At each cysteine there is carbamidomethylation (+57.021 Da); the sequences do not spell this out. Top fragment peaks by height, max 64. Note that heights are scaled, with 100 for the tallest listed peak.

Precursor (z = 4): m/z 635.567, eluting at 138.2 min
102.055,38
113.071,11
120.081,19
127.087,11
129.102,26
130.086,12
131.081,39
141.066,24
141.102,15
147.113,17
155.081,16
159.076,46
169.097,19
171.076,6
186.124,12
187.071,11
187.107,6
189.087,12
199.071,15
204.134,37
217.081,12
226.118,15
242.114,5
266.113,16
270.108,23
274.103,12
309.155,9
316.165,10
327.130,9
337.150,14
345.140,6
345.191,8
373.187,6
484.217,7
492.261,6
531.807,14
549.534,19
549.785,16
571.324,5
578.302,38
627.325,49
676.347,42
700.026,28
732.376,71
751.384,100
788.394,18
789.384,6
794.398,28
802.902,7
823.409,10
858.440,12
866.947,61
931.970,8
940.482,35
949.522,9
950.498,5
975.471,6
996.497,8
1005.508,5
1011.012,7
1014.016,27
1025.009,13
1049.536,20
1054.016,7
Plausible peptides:
  ASEGPAFFPGRCAEIFARGQSVGK (prob. 0.99)
Formula: C112H171N33O33S; Matched intensity: 84%; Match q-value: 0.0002; Protein: Phenylalanine--tRNA ligase beta subunit (FARSB, Q9NSD9); Species: Homo sapiens
Fragment annotation:
ion	m/z
y1 +K	147.11
y2 +G	204.13
y9	949.52
y10++ +I	531.81
y16++	866.95
y16+++	578.30
y17++ +F	940.48
y17+++	627.33
y18++ +F	1014.02
y18+++	676.35
y19++ +A	1049.54
y19+++	700.03
y20+++ +P	732.38
y21+++ +G	751.38
y22+++ +E	794.40
y23+++ +S	823.41
b2 +AS	159.08
b4 +EG	345.14
y1-H2O	129.10
y1-NH3	130.09
y2-H2O	186.12
y2-NH3	187.11
y16-NH3++	858.44
y17-NH3++	931.97
y18-NH3++	1005.51
b2-H2O	141.07
b3-H2O	270.11
b4-H2O	327.13
a2	131.08
GP-CO internal	127.09
PA-CO internal	141.10
GP internal	155.08
PA internal	169.10
EG internal	187.07
SE-CO internal	189.09
SE-H2O internal	199.07
SE internal	217.08
GPA internal	226.12
SEG internal	274.10
PAF internal	316.17
GPAF internal	373.19
imm. E	102.06
imm. F	120.08

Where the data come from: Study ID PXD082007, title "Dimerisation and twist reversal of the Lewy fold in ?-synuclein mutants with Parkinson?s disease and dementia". Source species: Homo sapiens. Recorded for this sample: material: brain; extract: sarkosyl-insoluble fraction; method: label-free LC-MS/MS, Q Exactive Plus. Protease: trypsin. Fragmentation type: HCD.